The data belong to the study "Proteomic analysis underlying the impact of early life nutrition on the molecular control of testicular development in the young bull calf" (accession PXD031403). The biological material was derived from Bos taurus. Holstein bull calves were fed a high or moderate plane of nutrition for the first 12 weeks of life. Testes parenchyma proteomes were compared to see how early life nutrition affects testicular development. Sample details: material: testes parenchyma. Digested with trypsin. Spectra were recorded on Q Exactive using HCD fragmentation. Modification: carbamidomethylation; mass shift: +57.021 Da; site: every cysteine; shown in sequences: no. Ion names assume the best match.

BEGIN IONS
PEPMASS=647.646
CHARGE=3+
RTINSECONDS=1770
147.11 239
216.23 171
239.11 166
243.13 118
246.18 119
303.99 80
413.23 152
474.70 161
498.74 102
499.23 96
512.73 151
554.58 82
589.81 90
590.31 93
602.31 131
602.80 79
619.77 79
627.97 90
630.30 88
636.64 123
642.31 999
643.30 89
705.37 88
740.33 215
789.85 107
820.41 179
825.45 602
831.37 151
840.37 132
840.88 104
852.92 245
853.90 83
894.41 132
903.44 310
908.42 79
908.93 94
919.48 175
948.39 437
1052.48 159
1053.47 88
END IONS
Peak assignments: y1 = 147.11, y8 2+ = 413.23, b8 2+ = 474.70, y12-H2O 2+ = 602.31, y12-NH3 2+ = 602.80, y8 = 825.45, b8 = 948.39
Leading candidate: (pyro)-QQQQSHNNPAPGPEGQLK, weak, 60%